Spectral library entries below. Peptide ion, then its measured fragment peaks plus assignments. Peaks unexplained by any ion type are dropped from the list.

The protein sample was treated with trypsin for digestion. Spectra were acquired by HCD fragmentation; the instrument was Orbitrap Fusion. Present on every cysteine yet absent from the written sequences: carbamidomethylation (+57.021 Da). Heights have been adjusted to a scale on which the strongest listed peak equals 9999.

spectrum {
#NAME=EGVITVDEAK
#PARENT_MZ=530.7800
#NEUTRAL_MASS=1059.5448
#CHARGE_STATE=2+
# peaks
129.102,"1567" = y1-H2O;
130.086,"617" = y1-NH3;
147.113,"1156" = y1;
169.061,"1433" = b2-H2O;
185.165,"1830" = int VI-CO;
187.071,"2634" = b2;
187.144,"671" = int IT-CO;
197.129,"721" = int IT-H2O;
200.140,"1257" = y2-H2O;
201.124,"890" = y2-NH3;
213.160,"612" = int VI;
215.139,"3169" = int IT;
218.150,"1472" = y2;
268.130,"771" = b3-H2O;
286.140,"1889" = b3;
329.182,"685" = y3-H2O;
347.193,"744" = y3;
462.220,"1952" = y4;
482.261,"657" = b5-H2O;
561.286,"3437" = y5;
662.336,"9999" = y6;
775.419,"5263" = y7
}
How sure: 99%

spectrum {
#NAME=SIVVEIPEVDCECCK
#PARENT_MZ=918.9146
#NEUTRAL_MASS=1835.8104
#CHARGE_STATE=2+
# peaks
147.112,"751" = y1;
171.148,"794" = int VV-CO;
173.127,"2502" = a2;
199.143,"1279" = int VV;
201.122,"4885" = b2;
213.158,"645" = int IV;
229.117,"2106" = int VE;
282.179,"860" = b3-H2O;
300.190,"5424" = b3;
328.185,"2385" = int VVE;
381.247,"1010" = b4-H2O;
399.258,"2213" = b4;
441.268,"509" = int IVVE;
467.172,"932" = y3;
500.306,"720" = a5;
510.289,"1808" = b5-H2O;
528.300,"2541" = b5;
756.243,"1326" = y5;
871.269,"1085" = y6;
970.337,"842" = y7;
1196.429,"9999" = y9;
1309.513,"1064" = y10;
1438.553,"705" = y11
}
How sure: 99%